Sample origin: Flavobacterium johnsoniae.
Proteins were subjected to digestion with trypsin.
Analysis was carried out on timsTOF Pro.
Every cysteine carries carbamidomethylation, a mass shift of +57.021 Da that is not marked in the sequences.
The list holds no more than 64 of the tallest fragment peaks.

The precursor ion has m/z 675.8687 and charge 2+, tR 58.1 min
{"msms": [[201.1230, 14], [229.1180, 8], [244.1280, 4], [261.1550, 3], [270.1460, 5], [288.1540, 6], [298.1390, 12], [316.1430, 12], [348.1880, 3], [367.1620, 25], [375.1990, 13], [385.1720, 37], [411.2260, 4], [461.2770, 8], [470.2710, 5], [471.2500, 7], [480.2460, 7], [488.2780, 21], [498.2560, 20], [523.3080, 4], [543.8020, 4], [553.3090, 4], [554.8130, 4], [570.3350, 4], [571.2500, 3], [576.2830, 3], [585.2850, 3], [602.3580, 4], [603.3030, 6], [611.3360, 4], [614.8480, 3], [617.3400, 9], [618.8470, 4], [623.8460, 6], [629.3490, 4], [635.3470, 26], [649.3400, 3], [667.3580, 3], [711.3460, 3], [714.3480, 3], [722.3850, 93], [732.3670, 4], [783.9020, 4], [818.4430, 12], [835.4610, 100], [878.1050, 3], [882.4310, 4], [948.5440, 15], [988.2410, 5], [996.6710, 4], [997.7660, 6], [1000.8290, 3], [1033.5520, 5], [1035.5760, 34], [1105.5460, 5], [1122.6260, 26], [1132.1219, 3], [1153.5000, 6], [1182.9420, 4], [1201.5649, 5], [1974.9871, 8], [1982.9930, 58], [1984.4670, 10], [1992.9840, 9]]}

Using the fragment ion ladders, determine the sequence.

For the precursor at m/z 675.8687 in charge state 2+, the neutral mass is 1349.723 Da.

The y series goes from the C-terminus, and its starting value is water plus a proton (19.018):
y2 261.1550: +242.1372 = a gap, perhaps E + L/I, or K + N
y3 375.1990: +114.0440 = N
y4 488.2780: +113.0790 = L/I
y5 635.3470: +147.0690 = F
y6 722.3850: +87.0380 = S
y7 835.4610: +113.0760 = L/I
y8 948.5440: +113.0830 = L/I
y9 1035.5760: +87.0320 = S
y10 1122.6260: +87.0500 = S
Difference between MH+ and the last y ion: 228.10 = a gap, perhaps D + L/I, or E + V, or M + P, or N + N

The b series goes from the N-terminus, and its starting value is a proton (1.007):
b2 229.1180: +228.1107 = a gap, perhaps D + L/I, or E + V, or M + P
b(n) 629.3490: +400.2310 = residues not identified by this step

What the steps support is {228.1107}SSLLSFLN{242.1372}; they leave the rest open. I and L are not distinguished.

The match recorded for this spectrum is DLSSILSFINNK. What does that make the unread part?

228.1107 = DL (calculated 228.111)
242.1372 = NK (calculated 242.138)
Whole peptide: calculated 1349.719 Da, measured 1349.723.

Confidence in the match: 99%
Explained peaks:
m/z 261.1550: y2
m/z 375.1990: y3
m/z 488.2780: y4
m/z 635.3470: y5
m/z 722.3850: y6
m/z 835.4610: y7
m/z 948.5440: y8
m/z 1035.5760: y9
m/z 1122.6260: y10
m/z 229.1180: b2
m/z 629.3490: b6
m/z 244.1280: y2-NH3
m/z 470.2710: y4-H2O
m/z 471.2500: y4-NH3
m/z 818.4430: y7-NH3
m/z 553.3090: y10-NH3++
m/z 298.1390: b3-H2O
m/z 385.1720: b4-H2O
m/z 498.2560: b5-H2O
m/z 611.3360: b6-H2O
m/z 201.1230: a2
m/z 288.1540: a3
m/z 667.3580: prec-NH3++
m/z 348.1880: int(LSF)
m/z 461.2770: int(ILSF)